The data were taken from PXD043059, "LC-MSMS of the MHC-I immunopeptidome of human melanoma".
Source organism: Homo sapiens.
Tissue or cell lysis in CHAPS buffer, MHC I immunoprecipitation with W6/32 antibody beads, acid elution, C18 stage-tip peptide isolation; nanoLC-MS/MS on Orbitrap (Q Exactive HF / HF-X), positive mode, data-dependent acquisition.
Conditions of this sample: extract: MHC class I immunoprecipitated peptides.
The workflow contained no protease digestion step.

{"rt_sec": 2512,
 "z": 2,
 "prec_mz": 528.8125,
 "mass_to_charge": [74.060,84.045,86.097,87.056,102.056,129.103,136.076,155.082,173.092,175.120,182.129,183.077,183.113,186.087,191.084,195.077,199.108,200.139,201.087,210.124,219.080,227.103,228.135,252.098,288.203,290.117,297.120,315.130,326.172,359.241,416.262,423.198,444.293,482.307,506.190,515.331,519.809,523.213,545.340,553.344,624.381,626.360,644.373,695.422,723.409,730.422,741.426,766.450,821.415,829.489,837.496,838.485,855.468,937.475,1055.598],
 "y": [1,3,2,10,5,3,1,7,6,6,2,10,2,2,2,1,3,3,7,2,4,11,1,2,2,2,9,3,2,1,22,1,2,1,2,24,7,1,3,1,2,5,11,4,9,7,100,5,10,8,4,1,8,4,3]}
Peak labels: immonium T 74.060; immonium Q-NH3 84.045; immonium L/I 86.097; y1+ 175.120; a2+ 200.139; b2-H2O+ 210.124; b2+ 228.135; y2+ 288.203; y4+ 444.293; precursor-H2O++ 519.809; y5+ 545.340; y7+ 730.422; y8+ 829.489
Proposed peptide: QVVGQTGVIR (90%)
Molecular formula: C45H81N15O14 | Error: +1.6 ppm | Backbone bonds with an ion: 6 of 9 | From protein: Transcription elongation factor SPT5 (SUPT5H, O00267) | Species: Homo sapiens | Order taken from the database: Q1-V2, G4-Q5, G7-V8